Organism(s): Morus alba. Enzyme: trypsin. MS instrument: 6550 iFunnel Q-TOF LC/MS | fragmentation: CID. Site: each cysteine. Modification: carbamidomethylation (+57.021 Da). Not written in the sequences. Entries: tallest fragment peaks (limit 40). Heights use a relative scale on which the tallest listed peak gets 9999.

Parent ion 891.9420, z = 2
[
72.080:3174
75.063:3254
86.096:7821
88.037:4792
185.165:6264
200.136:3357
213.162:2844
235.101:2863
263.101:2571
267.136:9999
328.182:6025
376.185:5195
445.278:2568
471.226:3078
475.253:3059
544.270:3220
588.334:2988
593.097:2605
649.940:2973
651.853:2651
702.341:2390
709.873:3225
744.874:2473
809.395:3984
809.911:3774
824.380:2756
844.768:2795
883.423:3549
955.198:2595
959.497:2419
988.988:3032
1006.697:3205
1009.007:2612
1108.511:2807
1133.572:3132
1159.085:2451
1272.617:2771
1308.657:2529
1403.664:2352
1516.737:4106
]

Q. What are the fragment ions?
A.
m/z 267.136: y2
m/z 824.380: y7
m/z 1108.511: y9
m/z 213.162: b2
m/z 328.182: b3
m/z 475.253: b4
m/z 588.334: b5
m/z 959.497: b8
m/z 1272.617: b11
m/z 1403.664: b12
m/z 702.341: b12^2
m/z 1516.737: b13
m/z 809.395: b14^2
m/z 185.165: a2
m/z 883.423: p-NH3^2
m/z 263.101: DF internal
m/z 376.185: LDF internal
m/z 72.080: imm(V)
m/z 86.096: imm(L/I)

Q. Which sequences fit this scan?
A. VLDFLSFHPESMLTF (confident)

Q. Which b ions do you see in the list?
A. b2, b3, b4, b5, b8, b11, b12, b13 and b14.